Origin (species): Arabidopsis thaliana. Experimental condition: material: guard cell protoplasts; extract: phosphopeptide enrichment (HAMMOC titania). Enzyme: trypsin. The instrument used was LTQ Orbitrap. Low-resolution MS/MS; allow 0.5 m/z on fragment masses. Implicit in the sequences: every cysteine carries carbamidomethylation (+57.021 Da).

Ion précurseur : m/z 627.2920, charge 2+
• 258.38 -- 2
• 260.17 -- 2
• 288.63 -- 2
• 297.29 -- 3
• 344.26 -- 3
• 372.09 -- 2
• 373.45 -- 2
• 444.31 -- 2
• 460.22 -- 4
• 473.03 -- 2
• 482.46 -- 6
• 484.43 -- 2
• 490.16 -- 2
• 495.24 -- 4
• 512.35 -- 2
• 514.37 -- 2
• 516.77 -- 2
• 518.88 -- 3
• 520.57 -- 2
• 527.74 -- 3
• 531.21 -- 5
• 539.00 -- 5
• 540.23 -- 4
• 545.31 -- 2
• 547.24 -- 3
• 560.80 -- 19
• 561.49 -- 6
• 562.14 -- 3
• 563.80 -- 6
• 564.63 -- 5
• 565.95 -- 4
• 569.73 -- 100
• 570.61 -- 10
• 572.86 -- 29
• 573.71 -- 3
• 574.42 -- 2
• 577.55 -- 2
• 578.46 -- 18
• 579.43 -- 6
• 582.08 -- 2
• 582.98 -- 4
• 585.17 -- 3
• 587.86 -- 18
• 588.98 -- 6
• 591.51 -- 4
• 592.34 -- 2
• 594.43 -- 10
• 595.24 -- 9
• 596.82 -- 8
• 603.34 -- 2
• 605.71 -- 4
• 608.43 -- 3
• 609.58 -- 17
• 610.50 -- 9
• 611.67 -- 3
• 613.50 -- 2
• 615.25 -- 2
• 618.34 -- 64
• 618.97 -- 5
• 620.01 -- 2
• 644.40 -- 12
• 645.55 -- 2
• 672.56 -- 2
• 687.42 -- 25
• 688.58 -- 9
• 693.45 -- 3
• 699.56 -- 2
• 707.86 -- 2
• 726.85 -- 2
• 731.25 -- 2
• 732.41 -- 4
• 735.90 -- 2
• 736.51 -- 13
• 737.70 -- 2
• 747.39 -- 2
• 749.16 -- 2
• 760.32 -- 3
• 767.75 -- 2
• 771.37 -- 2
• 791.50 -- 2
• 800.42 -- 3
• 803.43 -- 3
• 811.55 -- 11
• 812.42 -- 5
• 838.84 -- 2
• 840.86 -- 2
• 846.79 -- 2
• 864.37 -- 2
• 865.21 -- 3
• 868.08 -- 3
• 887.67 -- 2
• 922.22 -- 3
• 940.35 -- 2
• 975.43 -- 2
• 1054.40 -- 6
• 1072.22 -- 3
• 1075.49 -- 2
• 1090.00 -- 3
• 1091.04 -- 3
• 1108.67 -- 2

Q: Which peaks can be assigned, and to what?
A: y2 at 260.17, b3-NH3 at 297.29, b5-H3PO4 at 512.35, precursor-H3PO4(2+) at 578.46, precursor-H2O(2+) at 618.34, y6 at 644.40, y6+i at 645.55, y7 at 811.55, y7+i at 812.42, y9 at 1054.40

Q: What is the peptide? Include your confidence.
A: QANES(ph)PSSLLK (99%)

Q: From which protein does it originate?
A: ISWI chromatin-remodeling complex ATPase CHR17 (CHR17, F4JY24), residues 1044 to 1054 (other genes whose proteins hold it: 3).

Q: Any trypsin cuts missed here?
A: None present.

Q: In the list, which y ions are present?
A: y2, y6, y7 and y9.